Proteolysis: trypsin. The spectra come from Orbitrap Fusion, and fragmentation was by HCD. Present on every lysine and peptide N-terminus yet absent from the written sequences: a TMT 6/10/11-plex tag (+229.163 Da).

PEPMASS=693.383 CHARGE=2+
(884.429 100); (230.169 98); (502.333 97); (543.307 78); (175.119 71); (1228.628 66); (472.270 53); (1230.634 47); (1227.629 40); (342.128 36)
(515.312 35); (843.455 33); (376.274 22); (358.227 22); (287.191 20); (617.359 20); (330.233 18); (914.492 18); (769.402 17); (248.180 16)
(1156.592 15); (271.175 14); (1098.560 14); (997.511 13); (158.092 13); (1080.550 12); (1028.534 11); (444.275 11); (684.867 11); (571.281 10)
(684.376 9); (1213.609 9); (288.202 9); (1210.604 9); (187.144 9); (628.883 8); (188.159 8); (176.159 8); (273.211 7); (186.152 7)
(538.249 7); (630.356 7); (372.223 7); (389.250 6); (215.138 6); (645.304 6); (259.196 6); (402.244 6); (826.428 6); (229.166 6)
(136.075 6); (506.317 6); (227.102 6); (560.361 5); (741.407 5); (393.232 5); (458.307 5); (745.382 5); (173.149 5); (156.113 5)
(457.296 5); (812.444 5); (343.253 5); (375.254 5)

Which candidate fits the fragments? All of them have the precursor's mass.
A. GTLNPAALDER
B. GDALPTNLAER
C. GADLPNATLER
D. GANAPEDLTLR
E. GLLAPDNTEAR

Answer: D

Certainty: 99%
Annotated peaks: 175.119 (y1+); 288.202 (y2+); 389.250 (y3+); 502.333 (y4+); 617.359 (y5+); 843.455 (y7+); 914.492 (y8+); 1028.534 (y9+); 287.191 (b1+); 358.227 (b2+); 472.270 (b3+); 543.307 (b4+); 769.402 (b6+); 884.429 (b7+); 997.511 (b8+); 1098.560 (b9+); 158.092 (y1-NH3+); 271.175 (y2-NH3+); 372.223 (y3-NH3+); 826.428 (y7-NH3+); 1080.550 (b9-H2O+); 259.196 (a1+); 330.233 (a2+); 444.275 (a3+); 515.312 (a4+); 741.407 (a6+); 684.376 (precursor-H2O++); 684.867 (precursor-NH3++); 187.144 (int. LT-CO); 215.138 (int. LT); 227.102 (int. PE); 342.128 (int. PED); 230.169 (intact tag)